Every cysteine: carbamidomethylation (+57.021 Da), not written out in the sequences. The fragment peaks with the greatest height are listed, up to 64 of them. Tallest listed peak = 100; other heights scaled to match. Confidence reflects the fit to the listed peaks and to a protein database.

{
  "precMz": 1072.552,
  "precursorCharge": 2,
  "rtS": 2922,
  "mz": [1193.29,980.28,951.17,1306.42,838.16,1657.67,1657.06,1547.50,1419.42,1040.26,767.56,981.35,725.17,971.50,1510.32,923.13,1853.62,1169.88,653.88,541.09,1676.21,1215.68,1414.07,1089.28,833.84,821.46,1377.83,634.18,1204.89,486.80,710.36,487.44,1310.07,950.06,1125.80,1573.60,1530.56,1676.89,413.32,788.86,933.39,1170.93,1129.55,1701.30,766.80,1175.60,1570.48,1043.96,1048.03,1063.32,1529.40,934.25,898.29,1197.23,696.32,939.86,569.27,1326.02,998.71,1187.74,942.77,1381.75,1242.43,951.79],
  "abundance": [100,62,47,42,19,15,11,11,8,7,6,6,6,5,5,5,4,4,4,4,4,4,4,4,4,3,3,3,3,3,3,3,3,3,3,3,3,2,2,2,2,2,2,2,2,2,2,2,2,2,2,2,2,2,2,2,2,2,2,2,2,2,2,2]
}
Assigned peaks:
ion	m/z
y6	634.18
y11	1193.29
y12 +L	1306.42
y13 +I	1419.42
y13++	710.36
y14 +Q	1547.50
y17++ +PWE	980.28
b6	725.17
b7 +I	838.16
b8 +L	951.17
b13	1510.32
b14 +F	1657.67
b16 +PV	1853.62
y14-NH3	1530.56
b8-H2O	933.39
p-H2O++	1063.32
Plausible peptides:
1. ALPWEQILPM[Oxidation]DAEFPVSGK, probability 0.99
PTMs: oxidation on M10 | Chemical formula: C99H150N22O29S | Calculated mass: 2143.0660 Da | Species: Trichococcus patagoniensis | Observed mass: 2143.089 Da | Order not shown by the fragments: A1-L2, P3-E5, P9-E13, P15-V16, S17-K19

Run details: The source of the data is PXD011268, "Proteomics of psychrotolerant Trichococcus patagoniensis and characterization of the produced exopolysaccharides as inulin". The sample under study is from Trichococcus patagoniensis. Digest: trypsin. MS2 spectra: CID, acquired on LTQ Orbitrap. Fragment masses are of low resolution, good to about 0.5 m/z.